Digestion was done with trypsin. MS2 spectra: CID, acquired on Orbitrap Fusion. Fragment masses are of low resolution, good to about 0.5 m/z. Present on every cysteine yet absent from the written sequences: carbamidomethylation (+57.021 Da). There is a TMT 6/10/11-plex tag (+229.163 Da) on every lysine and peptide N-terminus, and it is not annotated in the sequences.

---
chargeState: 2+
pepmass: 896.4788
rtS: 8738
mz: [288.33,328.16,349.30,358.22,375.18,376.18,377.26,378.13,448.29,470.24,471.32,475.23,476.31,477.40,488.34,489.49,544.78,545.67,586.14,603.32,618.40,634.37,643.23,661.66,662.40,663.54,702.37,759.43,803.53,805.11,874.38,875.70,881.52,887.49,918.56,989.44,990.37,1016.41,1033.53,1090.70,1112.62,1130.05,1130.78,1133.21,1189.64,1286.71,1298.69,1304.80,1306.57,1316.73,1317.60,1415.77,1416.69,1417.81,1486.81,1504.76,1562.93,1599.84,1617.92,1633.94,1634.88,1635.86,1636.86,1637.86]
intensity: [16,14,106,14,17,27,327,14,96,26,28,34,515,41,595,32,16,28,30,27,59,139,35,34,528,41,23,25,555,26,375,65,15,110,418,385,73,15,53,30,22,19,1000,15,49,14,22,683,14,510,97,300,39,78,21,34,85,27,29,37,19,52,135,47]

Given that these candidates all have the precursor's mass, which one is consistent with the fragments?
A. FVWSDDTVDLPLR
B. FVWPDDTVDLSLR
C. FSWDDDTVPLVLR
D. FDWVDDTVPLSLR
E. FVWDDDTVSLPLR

Option B. b and y ions with a match: 9 for A, 23 for B, 5 for C, 9 for D and 9 for E.

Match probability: 99%
What each peak is: [(1130.78, "y10"), (1304.80, "b9"), (488.34, "y4"), (803.53, "y7"), (662.40, "b3"), (476.31, "b2"), (1316.73, "y11"), (918.56, "y8"), (989.44, "b6"), (874.38, "b5"), (377.26, "b1"), (1415.77, "y12"), (634.37, "a3"), (887.49, "prec-H2O²⁺"), (349.30, "a1"), (1317.60, "y11+i"), (448.29, "a2"), (1417.81, "b10"), (990.37, "b6+i"), (1033.53, "y9"), (1189.64, "b8"), (663.54, "b3+i"), (477.40, "b2+i"), (1416.69, "y12+i"), (1504.76, "b11"), (489.49, "y4+i"), (1090.70, "b7"), (1617.92, "b12"), (471.32, "y4-NH3"), (603.32, "y5"), (1599.84, "b12-H2O"), (759.43, "b4"), (702.37, "y6"), (1298.69, "y11-H2O"), (1112.62, "y10-H2O"), (1486.81, "b11-H2O"), (375.18, "y3"), (288.33, "y2"), (358.22, "y3-NH3"), (378.13, "b1+i"), (1286.71, "b9-H2O")]